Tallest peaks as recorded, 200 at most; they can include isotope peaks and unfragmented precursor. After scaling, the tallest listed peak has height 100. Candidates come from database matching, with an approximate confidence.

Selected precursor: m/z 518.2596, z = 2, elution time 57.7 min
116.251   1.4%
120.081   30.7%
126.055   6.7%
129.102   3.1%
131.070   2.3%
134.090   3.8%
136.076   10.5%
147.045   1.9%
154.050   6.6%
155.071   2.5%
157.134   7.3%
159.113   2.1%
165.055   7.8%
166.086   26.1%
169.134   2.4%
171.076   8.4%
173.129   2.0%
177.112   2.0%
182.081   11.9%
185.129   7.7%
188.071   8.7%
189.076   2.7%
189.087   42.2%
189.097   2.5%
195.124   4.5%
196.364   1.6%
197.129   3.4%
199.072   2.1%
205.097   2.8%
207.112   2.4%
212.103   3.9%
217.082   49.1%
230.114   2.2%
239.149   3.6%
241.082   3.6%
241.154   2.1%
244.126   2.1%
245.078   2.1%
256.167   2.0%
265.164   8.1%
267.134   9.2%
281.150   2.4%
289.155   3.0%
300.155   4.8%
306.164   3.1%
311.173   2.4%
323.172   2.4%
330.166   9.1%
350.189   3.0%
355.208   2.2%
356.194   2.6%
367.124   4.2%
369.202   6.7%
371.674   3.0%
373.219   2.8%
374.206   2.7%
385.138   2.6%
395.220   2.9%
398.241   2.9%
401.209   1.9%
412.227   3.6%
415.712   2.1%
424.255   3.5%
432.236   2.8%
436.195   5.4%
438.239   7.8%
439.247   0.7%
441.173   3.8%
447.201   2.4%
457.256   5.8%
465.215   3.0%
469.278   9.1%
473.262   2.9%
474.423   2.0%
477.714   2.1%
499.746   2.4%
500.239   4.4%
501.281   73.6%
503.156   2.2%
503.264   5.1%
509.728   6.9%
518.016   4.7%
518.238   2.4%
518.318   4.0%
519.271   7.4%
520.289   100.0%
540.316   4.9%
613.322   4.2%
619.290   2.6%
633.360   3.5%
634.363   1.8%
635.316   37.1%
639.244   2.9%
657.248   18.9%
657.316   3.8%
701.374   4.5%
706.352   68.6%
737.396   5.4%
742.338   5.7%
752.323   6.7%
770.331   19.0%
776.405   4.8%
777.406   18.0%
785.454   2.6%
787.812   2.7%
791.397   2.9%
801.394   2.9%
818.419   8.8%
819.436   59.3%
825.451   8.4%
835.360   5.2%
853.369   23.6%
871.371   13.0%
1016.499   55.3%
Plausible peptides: {"SEIADPTRF": "confident, 99%"}
Calculated mass: 1034.5033 Da
Precursor error: +1.3 ppm
Bonds covered: 5 of 8
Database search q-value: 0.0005
Protein: Cyclic AMP-dependent transcription factor ATF-6 beta (ATF6B, Q99941)
Organism: Homo sapiens
Neutral mass: 1034.505 Da
Marked peaks:
120.081 → F immonium
157.134 → internal IA-CO
166.086 → y1
185.129 → internal IA
189.087 → a2
199.072 → b2-H2O
217.082 → b2
300.155 → internal IAD
330.166 → b3
355.208 → internal PTR
503.264 → y4-NH3
520.289 → y4
635.316 → y5
706.352 → y6
819.436 → y7

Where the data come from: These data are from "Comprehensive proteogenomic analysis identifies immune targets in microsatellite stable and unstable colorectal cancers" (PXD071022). Biological source: Homo sapiens. Sample details: material: primary tumor tissue (sigmoid colon); clinical group: colon adenocarcinoma; extract: HLA class I peptides (W6/32 immunoprecipitation). Digestion protocol: none (no protease). The instrument was Orbitrap Ascend.